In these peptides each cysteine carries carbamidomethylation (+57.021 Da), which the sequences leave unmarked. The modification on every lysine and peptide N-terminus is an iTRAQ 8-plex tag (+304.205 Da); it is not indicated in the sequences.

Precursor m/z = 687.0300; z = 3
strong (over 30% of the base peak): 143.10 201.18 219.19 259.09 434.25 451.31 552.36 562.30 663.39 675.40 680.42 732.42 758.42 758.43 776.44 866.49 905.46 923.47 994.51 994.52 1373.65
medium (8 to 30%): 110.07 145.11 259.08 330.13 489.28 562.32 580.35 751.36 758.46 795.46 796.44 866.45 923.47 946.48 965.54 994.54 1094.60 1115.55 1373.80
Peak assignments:
y1 +K: 451.31
y2 +T: 552.36
y3 +Q: 680.42
y4 +D: 795.46
y5 +A: 866.49
y6 +V: 965.54
b1 +E: 434.25
b3 +AG: 562.32
b4 +I: 675.40
b5 +T: 776.44
b6 +M(ox): 923.47
b7 +A: 994.52
y3-NH3: 663.39
b5-H2O: 758.43
b6-H2O: 905.46
Leading candidate: EAGITM(ox)AVVADQTK as its M+1 isotope
Confidence: 85%
Close rivals: none
Molecular formula: C74[13C]14H152N22[15N]2O29S | Theoretical neutral mass: 2057.1288 Da | Explained intensity: 45% | Bond coverage: 12 of 13 | Observed mass: 2058.068 Da (M+1 peak)

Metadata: The sample was obtained from Arachis hypogaea. Sample details: run type: fraction series; material: shell; extract: high-pH reversed-phase peptide fraction; itraq channels: mixed treatment conditions. Enzymatic digestion was performed using trypsin. Instrument: TripleTOF 5600.